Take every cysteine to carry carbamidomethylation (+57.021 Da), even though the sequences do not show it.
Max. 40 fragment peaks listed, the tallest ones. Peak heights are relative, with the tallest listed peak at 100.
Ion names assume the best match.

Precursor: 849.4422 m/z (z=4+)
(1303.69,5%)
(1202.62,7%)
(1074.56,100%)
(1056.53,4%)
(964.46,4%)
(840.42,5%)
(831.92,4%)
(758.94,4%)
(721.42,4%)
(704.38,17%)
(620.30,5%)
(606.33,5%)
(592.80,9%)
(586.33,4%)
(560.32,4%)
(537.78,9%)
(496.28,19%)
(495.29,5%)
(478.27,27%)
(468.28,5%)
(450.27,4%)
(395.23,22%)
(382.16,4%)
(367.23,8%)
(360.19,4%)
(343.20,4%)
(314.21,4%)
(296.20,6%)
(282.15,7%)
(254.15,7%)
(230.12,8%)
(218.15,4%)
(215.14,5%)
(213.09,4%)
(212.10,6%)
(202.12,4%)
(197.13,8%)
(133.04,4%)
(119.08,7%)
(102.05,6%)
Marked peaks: nothing assigned
Putative peptide: no peptide assigned
Observed mass: 3393.740 Da

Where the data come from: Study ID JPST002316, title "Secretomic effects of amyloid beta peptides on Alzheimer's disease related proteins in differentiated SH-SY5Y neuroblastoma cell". The sample derives from Homo sapiens. Recorded for this sample: strain: SH-SY5Y; material: culture medium (secretome); treatment: none; medium: DMEM with 10% FBS; method: nanoLC ZenoTOF 7600 DDA. Cleavage enzyme: trypsin.